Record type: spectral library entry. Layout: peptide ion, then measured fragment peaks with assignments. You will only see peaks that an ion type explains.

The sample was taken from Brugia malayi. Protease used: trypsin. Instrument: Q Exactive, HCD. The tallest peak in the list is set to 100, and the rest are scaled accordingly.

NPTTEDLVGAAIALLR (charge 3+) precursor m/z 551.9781
• 101.071[12.3] internal-GA-CO
• 129.066[10.9] internal-GA
• 157.133[49.3] internal-AI-CO
• 175.118[60.6] y1
• 185.128[33.5] internal-AI
• 195.076[15.8] b2-NH3
• 199.106[13.2] internal-PT
• 200.102[25.3] internal-GAA
• 256.164[9.7] internal-AAI
• 271.175[15.5] y2-NH3
• 288.201[11.9] y2
• 296.122[11.1] b3-NH3
• 298.210[11.9] internal-IAL
• 401.285[24.0] y3
• 472.322[100.0] y4
• 544.221[10.6] internal-PTTED
• 585.405[36.2] y5
• 656.442[54.4] y6
• 658.264[21.5] b6
• 727.483[12.8] y7
• 771.349[31.9] b7
• 784.502[64.0] y8
• 927.433[15.1] b9
How sure: 0.99

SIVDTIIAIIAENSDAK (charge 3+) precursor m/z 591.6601
• 102.055[17.4] immonium E
• 129.102[31.3] y1-H2O
• 130.086[22.8] y1-NH3
• 147.113[24.5] y1
• 157.134[35.0] internal-IA-CO
• 173.092[12.1] internal-AE-CO
• 173.129[100.0] a2
• 185.129[15.3] internal-IA
• 187.108[13.6] internal-VD-CO
• 199.181[14.7] internal-II-CO
• 201.087[14.6] internal-AE
• 201.124[47.2] b2
• 215.103[16.8] internal-VD
• 218.150[30.6] y2
• 227.176[13.3] internal-II
• 298.212[11.6] internal-IIA
• 316.150[17.9] y3-NH3
• 328.187[12.0] internal-IVD
• 420.209[15.5] y4
• 498.256[10.7] b5-H2O
• 534.252[20.5] y5
• 611.339[13.1] b6-H2O
• 663.294[23.5] y6
• 734.331[48.5] y7
• 847.419[37.3] y8
• 1031.537[10.3] y10
How sure: 0.99